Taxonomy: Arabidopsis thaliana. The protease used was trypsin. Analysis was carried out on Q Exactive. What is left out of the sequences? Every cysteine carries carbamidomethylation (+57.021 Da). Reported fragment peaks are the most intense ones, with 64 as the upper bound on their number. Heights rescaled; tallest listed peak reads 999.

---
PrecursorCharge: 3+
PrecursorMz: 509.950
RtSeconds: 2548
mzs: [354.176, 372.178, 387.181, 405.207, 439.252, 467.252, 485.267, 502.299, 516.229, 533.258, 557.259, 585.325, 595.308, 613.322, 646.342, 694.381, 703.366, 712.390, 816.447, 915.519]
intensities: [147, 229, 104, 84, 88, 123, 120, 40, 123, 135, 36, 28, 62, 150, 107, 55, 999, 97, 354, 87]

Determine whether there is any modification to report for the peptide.
No, none to report.

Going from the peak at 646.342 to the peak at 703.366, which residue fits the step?
Spacing 57.024 -> glycine (G), residue mass 57.021.

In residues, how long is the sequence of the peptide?
Number of residues: 13.

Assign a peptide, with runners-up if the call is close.
EELLQVLGLQEEK
Match confidence: 0.99

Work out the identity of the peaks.
m/z 372.178: b3
m/z 467.252: b4-18
m/z 485.267: b4
m/z 516.229: y4-17
m/z 533.258: y4
m/z 585.325: a5
m/z 595.308: b5-18
m/z 613.322: b5
m/z 646.342: y5
m/z 694.381: b6-18
m/z 703.366: y6
m/z 712.390: b6
m/z 816.447: y7
m/z 915.519: y8

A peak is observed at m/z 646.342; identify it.
m/z 646.342: y5, the last 5 residues (LQEEK), charge 1+.

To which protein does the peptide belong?
Protein LPA3 (LPA3, Q8H0W0), residues 315 to 327; number of other genes with the same peptide: 1.

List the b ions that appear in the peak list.
b3, b4, b5 and b6.

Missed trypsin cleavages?
Zero.